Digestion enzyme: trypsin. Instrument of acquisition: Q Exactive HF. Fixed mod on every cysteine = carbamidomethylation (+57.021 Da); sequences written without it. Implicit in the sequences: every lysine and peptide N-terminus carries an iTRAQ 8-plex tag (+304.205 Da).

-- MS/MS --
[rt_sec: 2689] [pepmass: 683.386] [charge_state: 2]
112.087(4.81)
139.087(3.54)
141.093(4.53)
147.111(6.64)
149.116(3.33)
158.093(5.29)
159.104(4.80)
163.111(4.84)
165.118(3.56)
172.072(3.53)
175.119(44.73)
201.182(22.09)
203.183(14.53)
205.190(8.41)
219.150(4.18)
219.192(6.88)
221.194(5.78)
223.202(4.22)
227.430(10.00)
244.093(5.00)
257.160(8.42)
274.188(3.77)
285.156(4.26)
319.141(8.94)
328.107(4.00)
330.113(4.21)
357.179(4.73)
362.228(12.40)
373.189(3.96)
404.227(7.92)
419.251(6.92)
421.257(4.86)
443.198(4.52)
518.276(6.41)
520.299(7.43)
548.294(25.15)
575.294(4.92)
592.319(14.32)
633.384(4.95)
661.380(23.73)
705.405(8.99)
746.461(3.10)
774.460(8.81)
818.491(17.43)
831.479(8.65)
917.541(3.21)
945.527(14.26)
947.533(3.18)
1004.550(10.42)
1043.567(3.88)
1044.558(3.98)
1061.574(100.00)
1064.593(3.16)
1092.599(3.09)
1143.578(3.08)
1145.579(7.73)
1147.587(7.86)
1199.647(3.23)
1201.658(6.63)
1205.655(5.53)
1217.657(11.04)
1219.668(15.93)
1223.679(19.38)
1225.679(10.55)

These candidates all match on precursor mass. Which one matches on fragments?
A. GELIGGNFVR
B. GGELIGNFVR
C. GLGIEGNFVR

B; GGELIGNFVR.

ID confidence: 99%
Peak identities:
y(1) +R 175.119
y(2) +V 274.188
y(3) +F 421.257
y(5) +GN 592.319
y(6) +I 705.405
y(7) +L 818.491
y(8) +E 947.533
y(9) +G 1004.550
b(1) +G 362.228
b(2) +G 419.251
b(3) +E 548.294
b(4) +L 661.380
b(5) +I 774.460
b(6) +G 831.479
b(7) +N 945.527
b(8) +F 1092.599
y(1)-17 158.093
y(2)-17 257.160
y(3)-17 404.227
y(4)-17 518.276
y(5)-17 575.294
a(3) 520.299
a(4) 633.384
int. GN 172.072
int. IGN 285.156
int. GNF 319.141
R-17 immonium 112.087